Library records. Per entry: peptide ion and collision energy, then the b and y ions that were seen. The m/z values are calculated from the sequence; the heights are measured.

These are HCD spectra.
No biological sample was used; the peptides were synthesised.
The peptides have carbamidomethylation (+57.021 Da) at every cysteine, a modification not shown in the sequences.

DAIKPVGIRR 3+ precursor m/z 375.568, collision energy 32
349.227, 100 y6++
413.275, 51 y7++
175.119, 35 y1
697.447, 19 y6
469.817, 16 y8++
187.071, 9 b2
501.326, 9 y4
600.394, 7 y5
300.701, 3 y5++
444.304, 3 y3
331.220, 2 y2
505.335, 2 y9++

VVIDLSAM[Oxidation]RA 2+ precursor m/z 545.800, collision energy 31
199.144, 100 b2
892.456, 100 y8
779.372, 83 y7
551.261, 61 y5
664.345, 50 y6
427.255, 18 b4
464.229, 18 y4
446.731, 8 y8++
991.524, 7 y9
312.228, 5 b3
393.191, 5 y3
332.676, 4 y6++
496.266, 3 y9++

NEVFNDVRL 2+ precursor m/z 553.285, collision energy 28
763.410, 100 y6
862.478, 67 y7
244.093, 66 b2
343.161, 32 b3
387.271, 29 y3
616.341, 29 y5
502.298, 7 y4
288.203, 6 y2
382.208, 3 y6++
991.521, 2 y8
431.743, 1 y7++
490.230, 1 b4

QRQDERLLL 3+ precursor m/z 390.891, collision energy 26
520.286, 100 b8++
463.744, 75 b7++
407.202, 61 b6++
132.102, 51 y1
528.253, 18 b4
521.804, 13 y8++
643.414, 11 y5
245.186, 9 y2
514.371, 7 y4
285.167, 4 b2
758.441, 4 y6
207.116, 3 b3++
413.226, 2 b3
657.295, 2 b5
886.499, 2 y7

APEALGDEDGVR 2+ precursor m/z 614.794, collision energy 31
747.327, 100 y7
579.275, 55 y11++
931.448, 54 y9
298.140, 51 b3
860.411, 50 y8
1060.491, 39 y10
169.097, 26 b2
331.209, 25 y3
369.177, 24 b4
575.278, 17 y5
690.305, 11 y6
482.261, 9 b5
175.119, 6 y1
446.236, 5 y4
1157.543, 3 y11
430.709, 2 y8++
539.282, 1 b6

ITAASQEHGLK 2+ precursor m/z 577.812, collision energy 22
470.746, 100 y9++
521.270, 95 y10++
940.485, 83 y9
215.139, 46 b2
798.410, 45 y7
869.448, 34 y8
357.213, 18 b4
317.218, 14 y3
711.378, 13 y6
1041.532, 13 y10
1008.511, 12 b10
583.320, 11 y5
147.113, 10 y1
286.176, 10 b3
454.277, 10 y4
838.405, 10 b8
435.227, 8 y8++
701.346, 4 b7
260.197, 3 y2
572.304, 3 b6
399.709, 2 y7++
444.245, 2 b5
895.427, 2 b9

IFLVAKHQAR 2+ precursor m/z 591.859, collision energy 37
261.160, 100 b2
710.406, 83 y6
809.474, 60 y7
922.558, 50 y8
511.274, 48 y4
639.369, 33 y5
175.119, 24 y1
355.706, 16 y6++
374.244, 16 b3
461.783, 15 y8++
535.317, 15 y9++
405.241, 14 y7++
1069.626, 10 y9
320.188, 7 y5++
246.156, 6 y2

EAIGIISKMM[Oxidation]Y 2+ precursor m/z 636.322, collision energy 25
788.368, 100 y6
958.474, 67 y8
675.284, 49 y5
201.087, 36 b2
371.193, 25 b4
484.277, 20 b5
901.452, 17 y7
314.171, 13 b3
588.252, 11 y4
536.282, 10 y9++
1071.558, 10 y9
182.081, 6 y1
329.117, 6 y2
460.157, 5 y3
597.361, 5 b6
943.528, 4 b9
1090.563, 3 b10
394.688, 2 y6++
451.230, 2 y7++
545.785, 2 b10++
812.488, 2 b8
684.393, 1 b7

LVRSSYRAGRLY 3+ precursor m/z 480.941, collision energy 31
735.426, 100 y6
182.081, 91 y1
213.160, 91 b2
579.325, 63 y5
368.217, 60 y6++
536.780, 48 y9++
543.325, 47 b5
431.748, 45 b7++
508.288, 43 y4
449.748, 41 y7++
295.165, 37 y2
369.261, 33 b3
451.266, 20 y3
706.388, 20 b6
353.698, 19 b6++
467.267, 15 b8++
290.166, 8 y5++
493.264, 8 y8++
573.828, 5 b10++
495.778, 4 b9++
614.831, 4 y10++

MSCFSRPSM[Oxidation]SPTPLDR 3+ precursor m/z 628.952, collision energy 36
175.119, 100 y1
500.283, 100 y4
753.872, 85 y13++
877.403, 81 y15++
698.383, 71 y6
680.338, 69 y12++
833.887, 62 y14++
785.415, 38 y7
219.080, 31 b2
601.330, 21 y5
1116.535, 21 y10
379.110, 12 b3
636.822, 10 y11++
403.230, 6 y3
290.146, 4 y2
349.695, 4 y6++
769.312, 4 b6